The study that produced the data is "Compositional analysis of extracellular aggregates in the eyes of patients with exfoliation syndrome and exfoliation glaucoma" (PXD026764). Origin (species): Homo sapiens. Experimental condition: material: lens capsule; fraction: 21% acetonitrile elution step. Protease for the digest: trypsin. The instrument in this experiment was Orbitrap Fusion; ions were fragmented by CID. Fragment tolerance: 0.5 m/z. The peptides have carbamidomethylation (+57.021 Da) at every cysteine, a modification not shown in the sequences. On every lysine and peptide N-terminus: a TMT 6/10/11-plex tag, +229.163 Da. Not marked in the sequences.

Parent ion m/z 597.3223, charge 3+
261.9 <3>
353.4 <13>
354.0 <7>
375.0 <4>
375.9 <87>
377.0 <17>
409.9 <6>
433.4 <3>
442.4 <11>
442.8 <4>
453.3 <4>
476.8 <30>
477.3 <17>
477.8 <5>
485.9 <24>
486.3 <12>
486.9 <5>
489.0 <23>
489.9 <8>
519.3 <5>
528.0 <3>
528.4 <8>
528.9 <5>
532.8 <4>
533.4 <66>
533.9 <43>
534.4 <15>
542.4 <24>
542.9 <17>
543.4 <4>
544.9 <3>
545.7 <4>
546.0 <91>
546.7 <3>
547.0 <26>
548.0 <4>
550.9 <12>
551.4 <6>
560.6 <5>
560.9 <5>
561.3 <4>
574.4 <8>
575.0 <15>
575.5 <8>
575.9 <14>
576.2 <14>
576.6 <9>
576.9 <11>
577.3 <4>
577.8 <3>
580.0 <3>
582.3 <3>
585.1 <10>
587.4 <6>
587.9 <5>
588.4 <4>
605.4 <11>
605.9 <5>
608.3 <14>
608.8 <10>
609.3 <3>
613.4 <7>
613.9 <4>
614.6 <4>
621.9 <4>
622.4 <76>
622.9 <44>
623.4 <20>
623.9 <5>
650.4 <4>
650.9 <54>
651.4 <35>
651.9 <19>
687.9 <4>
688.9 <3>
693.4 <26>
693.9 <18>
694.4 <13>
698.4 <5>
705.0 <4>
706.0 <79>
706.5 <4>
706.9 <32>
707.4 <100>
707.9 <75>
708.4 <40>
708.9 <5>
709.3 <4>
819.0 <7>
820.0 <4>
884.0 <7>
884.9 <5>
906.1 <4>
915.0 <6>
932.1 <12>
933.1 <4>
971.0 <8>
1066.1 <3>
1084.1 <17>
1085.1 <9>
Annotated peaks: y(1) +K 375.9; y(2) +L 489.0; y(3) +G 546.0; y(4) +C 706.0; y(4)++ 353.4; y(5) +L 819.0; y(6) +S 906.1; b(6)++ 442.4; b(7) +S 971.0; b(7)++ 485.9; b(8) +L 1084.1; b(8)++ 542.4; b(9)++ +C 622.4; b(10)++ +G 650.9; b(11)++ +L 707.4; y(1) iso1 377.0; y(2) iso1 489.9; y(5) iso1 820.0; b(8) iso1 1085.1
Proposed peptide: HTEASESLCGLK
Est. probability: 95%
Modified residues: only the fixed ones
Formula: C70[13C]8H130N18[15N]2O25S
Theoretical neutral mass: 1788.9446 Da
Mass error: +0.3 ppm
Source protein: Metalloproteinase inhibitor 3 (TIMP3, P35625)
Neutral mass: 1788.945 Da